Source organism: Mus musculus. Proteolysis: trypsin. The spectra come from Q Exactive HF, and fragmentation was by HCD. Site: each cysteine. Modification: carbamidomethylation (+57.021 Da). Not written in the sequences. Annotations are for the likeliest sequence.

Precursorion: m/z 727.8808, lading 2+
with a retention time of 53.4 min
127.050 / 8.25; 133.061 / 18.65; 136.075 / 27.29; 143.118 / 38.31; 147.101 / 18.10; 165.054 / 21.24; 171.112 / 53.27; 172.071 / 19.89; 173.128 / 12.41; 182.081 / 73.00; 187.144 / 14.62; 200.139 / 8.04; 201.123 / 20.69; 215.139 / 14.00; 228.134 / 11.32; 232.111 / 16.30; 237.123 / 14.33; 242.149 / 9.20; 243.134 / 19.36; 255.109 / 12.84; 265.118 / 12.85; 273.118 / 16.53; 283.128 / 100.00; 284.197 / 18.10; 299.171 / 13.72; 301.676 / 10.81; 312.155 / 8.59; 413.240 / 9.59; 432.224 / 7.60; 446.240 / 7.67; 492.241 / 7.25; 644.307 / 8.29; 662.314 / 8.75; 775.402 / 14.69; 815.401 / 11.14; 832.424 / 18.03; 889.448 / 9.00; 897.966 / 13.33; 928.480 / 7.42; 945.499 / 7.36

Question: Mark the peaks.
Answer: y(1) (182.081) | y(2) (283.128) | b(2) (171.112) | b(3) (284.197) | b(4) (413.240) | b(7) (775.402) | b(8) (832.424) | b(9) (945.499) | y(2)-H2O (265.118) | y(4)-H2O (492.241) | b(8)-NH3 (815.401) | b(9)-NH3 (928.480) | a(2) (143.118) | int. VT-CO (173.128) | int. QV-CO (200.139) | int. VT (201.123) | int. LE-CO (215.139) | int. QV (228.134) | int. LQ (242.149) | int. LE (243.134) | int. GLQ (299.171) | int. NFGL (432.224) | int. FGLQ (446.240) | immonium Y (136.075)

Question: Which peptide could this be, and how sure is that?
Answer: AVLETNFGLQVTY (confidence 99%)